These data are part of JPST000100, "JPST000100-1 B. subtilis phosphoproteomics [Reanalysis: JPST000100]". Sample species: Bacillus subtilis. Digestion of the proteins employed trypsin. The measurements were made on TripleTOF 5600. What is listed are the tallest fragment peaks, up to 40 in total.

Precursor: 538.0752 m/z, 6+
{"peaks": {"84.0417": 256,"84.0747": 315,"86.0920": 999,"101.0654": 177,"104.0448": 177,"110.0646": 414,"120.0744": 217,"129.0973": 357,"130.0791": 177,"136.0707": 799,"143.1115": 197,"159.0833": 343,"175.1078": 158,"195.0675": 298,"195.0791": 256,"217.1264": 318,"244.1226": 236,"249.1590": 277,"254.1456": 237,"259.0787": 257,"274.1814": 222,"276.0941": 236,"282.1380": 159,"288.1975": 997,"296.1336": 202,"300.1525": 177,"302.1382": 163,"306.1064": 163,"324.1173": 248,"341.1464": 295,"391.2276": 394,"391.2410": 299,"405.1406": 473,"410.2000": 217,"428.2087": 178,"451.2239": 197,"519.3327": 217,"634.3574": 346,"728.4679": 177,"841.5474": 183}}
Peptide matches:
* M[Oxidation]QEASNGKDTMTGHWEIMGLY[Phospho]IDKPFK 20%
* M[Oxidation]QEASNGKDT[Phospho]MTGHWEIMGLYIDKPFK 15%
* M[Oxidation]QEASNGKDTMT[Phospho]GHWEIMGLYIDKPFK 10%
* M[Oxidation]QEAS[Phospho]NGKDTMTGHWEIMGLYIDKPFK 10%
Annotation (best match): b2-17 at 259.08; b3-64 at 341.15; y3 at 391.23; b3 at 405.14; y4 at 519.33; y5 at 634.36